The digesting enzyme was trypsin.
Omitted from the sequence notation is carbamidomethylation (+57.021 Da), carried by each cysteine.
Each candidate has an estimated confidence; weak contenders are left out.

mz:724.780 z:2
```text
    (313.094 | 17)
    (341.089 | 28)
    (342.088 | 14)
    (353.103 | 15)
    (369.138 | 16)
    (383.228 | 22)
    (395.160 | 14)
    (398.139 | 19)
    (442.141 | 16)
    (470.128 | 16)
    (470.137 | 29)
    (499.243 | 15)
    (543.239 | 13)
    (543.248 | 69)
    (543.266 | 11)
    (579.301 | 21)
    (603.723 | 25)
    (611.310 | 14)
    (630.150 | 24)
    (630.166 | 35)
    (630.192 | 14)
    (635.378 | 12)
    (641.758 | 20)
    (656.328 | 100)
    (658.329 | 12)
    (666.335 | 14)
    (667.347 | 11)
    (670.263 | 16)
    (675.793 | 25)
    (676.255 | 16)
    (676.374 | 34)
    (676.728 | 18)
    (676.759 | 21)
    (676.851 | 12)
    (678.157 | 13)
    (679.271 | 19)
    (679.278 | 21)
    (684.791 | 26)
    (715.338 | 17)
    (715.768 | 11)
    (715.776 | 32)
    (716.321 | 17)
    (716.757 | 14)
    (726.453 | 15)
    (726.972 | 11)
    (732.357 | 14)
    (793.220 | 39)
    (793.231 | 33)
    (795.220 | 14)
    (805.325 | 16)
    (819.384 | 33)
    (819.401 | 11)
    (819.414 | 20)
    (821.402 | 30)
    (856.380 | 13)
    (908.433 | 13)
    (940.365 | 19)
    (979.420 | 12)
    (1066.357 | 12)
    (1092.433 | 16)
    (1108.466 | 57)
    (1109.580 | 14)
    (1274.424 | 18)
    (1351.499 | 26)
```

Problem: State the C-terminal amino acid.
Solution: R, arginine.

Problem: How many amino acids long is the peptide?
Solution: Number of residues: 10.

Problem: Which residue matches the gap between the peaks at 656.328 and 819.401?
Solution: Gap: 163.073 | Match: tyrosine (Y) | Residue mass: 163.063

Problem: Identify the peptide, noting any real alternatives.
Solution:
1. PY[+79.9663]ECYICHAR (99%)

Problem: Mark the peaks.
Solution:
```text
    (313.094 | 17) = a2
    (341.089 | 28) = b2
    (342.088 | 14) = unknown
    (353.103 | 15) = unknown
    (369.138 | 16) = unknown
    (383.228 | 22) = unknown
    (395.160 | 14) = unknown
    (398.139 | 19) = unknown
    (442.141 | 16) = a3
    (470.128 | 16) = b3
    (470.137 | 29) = unknown
    (499.243 | 15) = unknown
    (543.239 | 13) = unknown
    (543.248 | 69) = y4
    (543.266 | 11) = unknown
    (579.301 | 21) = unknown
    (603.723 | 25) = unknown
    (611.310 | 14) = unknown
    (630.150 | 24) = unknown
    (630.166 | 35) = b4
    (630.192 | 14) = unknown
    (635.378 | 12) = unknown
    (641.758 | 20) = unknown
    (656.328 | 100) = y5
    (658.329 | 12) = unknown
    (666.335 | 14) = unknown
    (667.347 | 11) = unknown
    (670.263 | 16) = unknown
    (675.793 | 25) = parent-H3PO4++
    (676.255 | 16) = y9++
    (676.374 | 34) = unknown
    (676.728 | 18) = unknown
    (676.759 | 21) = y9++ isotope
    (676.851 | 12) = unknown
    (678.157 | 13) = unknown
    (679.271 | 19) = unknown
    (679.278 | 21) = unknown
    (684.791 | 26) = unknown
    (715.338 | 17) = unknown
    (715.768 | 11) = unknown
    (715.776 | 32) = parent-H2O++
    (716.321 | 17) = unknown
    (716.757 | 14) = unknown
    (726.453 | 15) = unknown
    (726.972 | 11) = unknown
    (732.357 | 14) = unknown
    (793.220 | 39) = unknown
    (793.231 | 33) = b5
    (795.220 | 14) = unknown
    (805.325 | 16) = unknown
    (819.384 | 33) = unknown
    (819.401 | 11) = y6
    (819.414 | 20) = unknown
    (821.402 | 30) = unknown
    (856.380 | 13) = unknown
    (908.433 | 13) = unknown
    (940.365 | 19) = unknown
    (979.420 | 12) = y7
    (1066.357 | 12) = b7
    (1092.433 | 16) = unknown
    (1108.466 | 57) = y8
    (1109.580 | 14) = unknown
    (1274.424 | 18) = b9
    (1351.499 | 26) = y9
```

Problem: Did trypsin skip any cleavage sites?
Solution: No, none.

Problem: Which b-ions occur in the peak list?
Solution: b2, b3, b4, b5, b7 and b9.

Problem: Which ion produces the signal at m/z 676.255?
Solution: You are looking at y9++ at m/z 676.255, which corresponds to the last 9 residues (YECYICHAR), charge 2+.

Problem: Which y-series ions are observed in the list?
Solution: y4, y5, y6, y7, y8 and y9.